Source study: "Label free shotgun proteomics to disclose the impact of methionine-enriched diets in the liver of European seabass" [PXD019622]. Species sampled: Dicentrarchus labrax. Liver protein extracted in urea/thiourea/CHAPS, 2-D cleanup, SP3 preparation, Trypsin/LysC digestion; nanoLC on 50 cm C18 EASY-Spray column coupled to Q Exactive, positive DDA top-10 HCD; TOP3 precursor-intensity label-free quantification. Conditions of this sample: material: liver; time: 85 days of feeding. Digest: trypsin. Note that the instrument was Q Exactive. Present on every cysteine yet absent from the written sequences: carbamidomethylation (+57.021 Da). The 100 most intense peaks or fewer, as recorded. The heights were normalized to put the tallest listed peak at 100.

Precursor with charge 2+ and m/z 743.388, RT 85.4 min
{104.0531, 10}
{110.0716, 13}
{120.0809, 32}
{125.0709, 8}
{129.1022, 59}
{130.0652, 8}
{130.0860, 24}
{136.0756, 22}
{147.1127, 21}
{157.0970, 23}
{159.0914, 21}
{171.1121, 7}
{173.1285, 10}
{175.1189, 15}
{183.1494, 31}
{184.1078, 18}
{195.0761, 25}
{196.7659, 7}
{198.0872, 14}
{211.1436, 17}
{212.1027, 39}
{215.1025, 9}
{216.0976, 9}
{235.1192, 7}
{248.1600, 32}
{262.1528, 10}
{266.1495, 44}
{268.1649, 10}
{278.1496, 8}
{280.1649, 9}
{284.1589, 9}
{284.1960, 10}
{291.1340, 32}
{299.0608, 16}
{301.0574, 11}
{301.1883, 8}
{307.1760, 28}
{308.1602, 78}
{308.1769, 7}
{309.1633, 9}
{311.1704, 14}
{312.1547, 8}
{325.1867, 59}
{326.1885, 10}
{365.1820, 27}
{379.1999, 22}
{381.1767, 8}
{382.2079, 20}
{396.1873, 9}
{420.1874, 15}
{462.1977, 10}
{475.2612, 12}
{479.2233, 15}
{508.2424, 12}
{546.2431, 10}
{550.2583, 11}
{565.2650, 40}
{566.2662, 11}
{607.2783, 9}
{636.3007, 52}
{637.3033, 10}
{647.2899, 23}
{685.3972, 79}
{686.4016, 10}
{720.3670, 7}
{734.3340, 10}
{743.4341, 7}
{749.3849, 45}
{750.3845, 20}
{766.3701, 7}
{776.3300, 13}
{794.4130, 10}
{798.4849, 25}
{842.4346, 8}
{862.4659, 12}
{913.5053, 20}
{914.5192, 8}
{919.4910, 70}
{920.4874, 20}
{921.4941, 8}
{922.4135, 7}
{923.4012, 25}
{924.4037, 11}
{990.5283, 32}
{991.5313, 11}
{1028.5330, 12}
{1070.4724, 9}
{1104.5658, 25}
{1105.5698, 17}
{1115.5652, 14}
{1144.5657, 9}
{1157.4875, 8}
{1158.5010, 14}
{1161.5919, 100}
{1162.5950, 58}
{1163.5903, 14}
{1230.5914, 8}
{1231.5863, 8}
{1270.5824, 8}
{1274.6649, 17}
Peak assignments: 104.0531 M immonium, 129.1022 y1-H2O, 130.0860 y1-NH3, 147.1127 y1, 171.1121 IG internal, 183.1494 PI-CO internal, 184.1078 a2, 195.0761 b2-NH3, 211.1436 PI internal, 212.1027 b2, 248.1600 y2, 268.1649 PIG internal, 284.1960 GLL internal, 307.1760 b3-H2O, 308.1602 b3-NH3, 308.1769 b3-H2O isotope, 309.1633 b3-NH3 isotope, 325.1867 b3, 326.1885 b3 isotope, 365.1820 b4-NH3, 379.1999 y3, 382.2079 b4, 479.2233 b5-NH3, 508.2424 y4, 550.2583 b6-NH3, 565.2650 y5, 566.2662 y5 isotope, 607.2783 b7-NH3, 636.3007 y6, 637.3033 y6 isotope, 720.3670 b8-NH3, 749.3849 y7, 750.3845 y7 isotope, 862.4659 y8, 919.4910 y9, 920.4874 y9 isotope, 921.4941 y9 2nd isotope, 990.5283 y10, 991.5313 y10 isotope, 1104.5658 y11, 1105.5698 y11 isotope, 1144.5657 y12-NH3, 1161.5919 y12, 1162.5950 y12 isotope, 1163.5903 y12 2nd isotope, 1274.6649 y13
Potential peptides:
#1 NPIGNAGLLAGEMTK 99%
Modifications: none
Elemental formula: C63H108N18O21S
Calculated mass: 1484.7657 Da
Backbone bonds with an ion: 13 of 14
Organism: Dicentrarchus labrax
Order taken from the database: N1-P2